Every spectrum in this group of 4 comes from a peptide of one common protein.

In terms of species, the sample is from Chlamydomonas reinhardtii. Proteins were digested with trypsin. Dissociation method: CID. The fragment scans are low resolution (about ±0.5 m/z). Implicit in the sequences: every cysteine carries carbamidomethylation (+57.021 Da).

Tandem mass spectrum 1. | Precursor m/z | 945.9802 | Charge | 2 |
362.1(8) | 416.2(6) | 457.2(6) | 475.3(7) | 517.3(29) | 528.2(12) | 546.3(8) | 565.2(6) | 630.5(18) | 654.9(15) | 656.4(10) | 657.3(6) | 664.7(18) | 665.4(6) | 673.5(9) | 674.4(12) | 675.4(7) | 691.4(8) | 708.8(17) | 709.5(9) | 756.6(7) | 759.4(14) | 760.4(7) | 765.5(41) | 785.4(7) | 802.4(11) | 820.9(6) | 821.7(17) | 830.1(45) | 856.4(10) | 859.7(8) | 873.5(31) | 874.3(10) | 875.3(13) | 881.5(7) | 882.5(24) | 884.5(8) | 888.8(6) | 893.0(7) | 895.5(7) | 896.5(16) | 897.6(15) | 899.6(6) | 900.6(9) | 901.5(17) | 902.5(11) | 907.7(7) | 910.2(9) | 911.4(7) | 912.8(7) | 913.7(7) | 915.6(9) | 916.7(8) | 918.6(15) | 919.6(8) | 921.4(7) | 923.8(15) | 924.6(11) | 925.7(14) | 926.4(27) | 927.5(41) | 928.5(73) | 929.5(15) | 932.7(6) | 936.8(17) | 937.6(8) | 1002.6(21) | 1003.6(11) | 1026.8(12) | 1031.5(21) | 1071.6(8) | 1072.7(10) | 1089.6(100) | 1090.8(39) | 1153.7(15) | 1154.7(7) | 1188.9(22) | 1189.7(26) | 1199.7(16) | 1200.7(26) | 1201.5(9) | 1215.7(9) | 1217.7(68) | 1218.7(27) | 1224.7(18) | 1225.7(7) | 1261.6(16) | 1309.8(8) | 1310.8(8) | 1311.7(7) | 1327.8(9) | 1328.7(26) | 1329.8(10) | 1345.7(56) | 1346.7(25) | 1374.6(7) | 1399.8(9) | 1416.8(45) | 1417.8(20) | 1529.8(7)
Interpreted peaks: 416.2 y3+, 517.3 y4+, 630.5 y5+, 759.4 y6+, 873.5 y7+, 1002.6 y8+, 1089.6 y9+, 1217.7 y10+, 1345.7 y11+, 673.5 y11++, 1416.8 y12+, 1529.8 y13+, 765.5 y13++, 830.1 y14++, 895.5 y15++, 362.1 b3+, 475.3 b4+, 546.3 b5+, 674.4 b6+, 802.4 b7+, 1261.6 b11+, 1374.6 b12+, 1071.6 y9-H2O+, 1199.7 y10-H2O+, 1200.7 y10-NH3+, 1328.7 y11-NH3+, 1399.8 y12-NH3+, 457.2 b4-H2O+, 528.2 b5-H2O+, 656.4 b6-H2O+, 785.4 b7-NH3+, 675.4 b6+ isotope, 760.4 y6+ isotope, 874.3 y7+ isotope, 1003.6 y8+ isotope, 1090.8 y9+ isotope, 1201.5 y10-NH3+ isotope, 1218.7 y10+ isotope, 1329.8 y11-NH3+ isotope, 1346.7 y11+ isotope, 1417.8 y12+ isotope
Proposed peptides:
* TMELAQQSENEITLKR (confidence 0.99)

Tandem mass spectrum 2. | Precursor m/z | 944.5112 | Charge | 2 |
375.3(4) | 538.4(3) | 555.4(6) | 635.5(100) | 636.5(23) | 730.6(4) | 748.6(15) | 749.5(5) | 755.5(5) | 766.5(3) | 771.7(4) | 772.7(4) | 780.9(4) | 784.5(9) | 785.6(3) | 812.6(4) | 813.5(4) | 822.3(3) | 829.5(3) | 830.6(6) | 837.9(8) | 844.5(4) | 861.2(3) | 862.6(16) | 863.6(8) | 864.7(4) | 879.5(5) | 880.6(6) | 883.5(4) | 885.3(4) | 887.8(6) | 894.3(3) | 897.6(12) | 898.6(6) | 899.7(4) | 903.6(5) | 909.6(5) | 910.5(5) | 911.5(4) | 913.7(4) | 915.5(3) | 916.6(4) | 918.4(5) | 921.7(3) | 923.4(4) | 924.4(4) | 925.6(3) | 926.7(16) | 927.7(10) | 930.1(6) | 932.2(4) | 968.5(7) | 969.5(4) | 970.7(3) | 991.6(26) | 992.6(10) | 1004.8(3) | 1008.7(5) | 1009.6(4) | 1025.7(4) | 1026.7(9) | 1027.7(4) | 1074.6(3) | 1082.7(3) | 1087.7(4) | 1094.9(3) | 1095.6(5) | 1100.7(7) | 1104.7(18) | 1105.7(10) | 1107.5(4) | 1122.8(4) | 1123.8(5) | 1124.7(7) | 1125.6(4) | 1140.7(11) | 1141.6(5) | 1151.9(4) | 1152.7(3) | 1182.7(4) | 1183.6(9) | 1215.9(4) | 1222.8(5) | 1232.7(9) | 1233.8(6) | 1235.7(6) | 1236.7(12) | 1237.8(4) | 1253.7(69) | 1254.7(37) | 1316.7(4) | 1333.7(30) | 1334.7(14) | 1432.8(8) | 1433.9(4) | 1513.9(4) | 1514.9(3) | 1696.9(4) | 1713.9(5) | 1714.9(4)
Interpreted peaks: 375.3 y3+, 635.5 y5+, 748.6 y6+, 862.6 y7+, 991.6 y8+, 1104.7 y9+, 1232.7 y10+, 1333.7 y11+, 1432.8 y12+, 555.4 b5+, 784.5 b7+, 897.6 b8+, 1026.7 b9+, 1140.7 b10+, 1253.7 b11+, 1513.9 b13+, 1713.9 b15+, 1087.7 y9-NH3+, 1316.7 y11-NH3+, 766.5 b7-H2O+, 879.5 b8-H2O+, 880.6 b8-NH3+, 1008.7 b9-H2O+, 1235.7 b11-H2O+, 1236.7 b11-NH3+, 1696.9 b15-NH3+, 636.5 y5+ isotope, 749.5 y6+ isotope, 785.6 b7+ isotope, 863.6 y7+ isotope, 898.6 b8+ isotope, 992.6 y8+ isotope, 1027.7 b9+ isotope, 1105.7 y9+ isotope, 1141.6 b10+ isotope, 1233.8 y10+ isotope, 1237.8 b11-NH3+ isotope, 1254.7 b11+ isotope, 1334.7 y11+ isotope, 1433.9 y12+ isotope, 1514.9 b13+ isotope, 1714.9 b15+ isotope
Proposed peptides:
* IDVQVTQLENLPYSIR (confidence 0.99)

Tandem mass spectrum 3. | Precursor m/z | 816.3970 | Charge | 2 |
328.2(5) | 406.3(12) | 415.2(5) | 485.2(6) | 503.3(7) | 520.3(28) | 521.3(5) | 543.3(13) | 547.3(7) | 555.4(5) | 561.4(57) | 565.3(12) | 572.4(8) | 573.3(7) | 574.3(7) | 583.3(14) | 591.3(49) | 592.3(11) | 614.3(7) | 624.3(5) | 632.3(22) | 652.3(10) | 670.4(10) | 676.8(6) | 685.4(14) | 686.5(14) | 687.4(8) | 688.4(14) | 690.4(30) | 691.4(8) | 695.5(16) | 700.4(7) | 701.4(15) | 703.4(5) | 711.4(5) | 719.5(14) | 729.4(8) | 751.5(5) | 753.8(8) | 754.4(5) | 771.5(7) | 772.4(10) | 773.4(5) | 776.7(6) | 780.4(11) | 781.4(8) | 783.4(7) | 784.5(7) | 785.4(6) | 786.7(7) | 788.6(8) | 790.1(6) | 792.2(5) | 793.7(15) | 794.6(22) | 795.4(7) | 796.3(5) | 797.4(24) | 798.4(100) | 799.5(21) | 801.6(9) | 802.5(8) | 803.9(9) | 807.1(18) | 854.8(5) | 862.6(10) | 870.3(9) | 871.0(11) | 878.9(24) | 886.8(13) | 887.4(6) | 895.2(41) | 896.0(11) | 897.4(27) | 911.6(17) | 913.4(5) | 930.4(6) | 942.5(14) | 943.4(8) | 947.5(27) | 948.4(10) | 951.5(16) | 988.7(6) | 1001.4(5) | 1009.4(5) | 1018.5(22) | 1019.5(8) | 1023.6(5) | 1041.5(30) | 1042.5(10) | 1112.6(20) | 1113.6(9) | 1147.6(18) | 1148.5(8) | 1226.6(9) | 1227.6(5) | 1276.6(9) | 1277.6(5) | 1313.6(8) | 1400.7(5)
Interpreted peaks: 406.3 y4+, 520.3 y5+, 591.3 y6+, 690.4 y7+, 947.5 y9+, 1018.5 y10+, 1147.6 y11+, 1276.6 y12+, 695.5 y13++, 485.2 b4+, 614.3 b5+, 685.4 b6+, 942.5 b8+, 1041.5 b9+, 1112.6 b10+, 1226.6 b11+, 1313.6 b12+, 1400.7 b13+, 503.3 y5-NH3+, 930.4 y9-NH3+, 1001.4 y10-NH3+, 1023.6 b9-H2O+, 328.2 a3+, 521.3 y5+ isotope, 592.3 y6+ isotope, 691.4 y7+ isotope, 943.4 b8+ isotope, 948.4 y9+ isotope, 1019.5 y10+ isotope, 1042.5 b9+ isotope, 1113.6 b10+ isotope, 1148.5 y11+ isotope, 1227.6 b11+ isotope, 1277.6 y12+ isotope
Proposed peptides:
* LELEEAQEVANSSGR (confidence 0.99)

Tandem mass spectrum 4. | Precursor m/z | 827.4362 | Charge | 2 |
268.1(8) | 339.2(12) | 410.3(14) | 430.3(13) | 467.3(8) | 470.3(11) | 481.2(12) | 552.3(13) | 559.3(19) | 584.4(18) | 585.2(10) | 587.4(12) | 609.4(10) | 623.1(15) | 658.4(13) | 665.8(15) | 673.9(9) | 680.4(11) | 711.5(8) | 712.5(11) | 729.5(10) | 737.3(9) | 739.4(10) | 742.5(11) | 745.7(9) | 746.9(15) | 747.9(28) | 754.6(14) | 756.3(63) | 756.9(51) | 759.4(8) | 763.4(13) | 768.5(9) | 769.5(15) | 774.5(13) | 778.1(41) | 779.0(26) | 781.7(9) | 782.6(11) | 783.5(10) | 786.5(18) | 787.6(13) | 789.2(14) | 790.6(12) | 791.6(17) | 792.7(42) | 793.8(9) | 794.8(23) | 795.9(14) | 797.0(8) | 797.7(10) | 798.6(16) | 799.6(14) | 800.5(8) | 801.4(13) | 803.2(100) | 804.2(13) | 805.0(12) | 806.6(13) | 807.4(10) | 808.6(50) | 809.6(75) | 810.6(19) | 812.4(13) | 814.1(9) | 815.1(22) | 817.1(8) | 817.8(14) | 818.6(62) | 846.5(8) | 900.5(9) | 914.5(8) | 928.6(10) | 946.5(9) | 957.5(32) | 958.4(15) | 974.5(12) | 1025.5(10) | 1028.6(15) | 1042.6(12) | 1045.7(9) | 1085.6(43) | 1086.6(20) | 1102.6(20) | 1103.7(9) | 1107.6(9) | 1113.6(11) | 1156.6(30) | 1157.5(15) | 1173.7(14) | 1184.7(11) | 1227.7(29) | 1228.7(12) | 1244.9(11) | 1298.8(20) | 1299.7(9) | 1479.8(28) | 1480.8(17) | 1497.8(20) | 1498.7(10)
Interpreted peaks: 430.3 y3+, 559.3 y4+, 759.4 y6+, 846.5 y7+, 974.5 y9+, 1045.7 y10+, 1102.6 y11+, 1173.7 y12+, 587.4 y12++, 623.1 y13++, 658.4 y14++, 756.3 y16++, 339.2 b4+, 410.3 b5+, 481.2 b6+, 552.3 b7+, 609.4 b8+, 680.4 b9+, 737.3 b10+, 808.6 b11+, 1479.8 b17+, 900.5 y8-NH3+, 957.5 y9-NH3+, 1028.6 y10-NH3+, 1085.6 y11-NH3+, 1156.6 y12-NH3+, 818.6 precursor-H2O++, 958.4 y9-NH3+ isotope, 1086.6 y11-NH3+ isotope, 1103.7 y11+ isotope, 1157.5 y12-NH3+ isotope, 1480.8 b17+ isotope
Proposed peptides:
* AAPVAAAGAGASAEEVRR (confidence 0.99)

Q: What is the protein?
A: C2 NT-type domain-containing protein (CHLRE_09g392655v5, A0A2K3DEA8).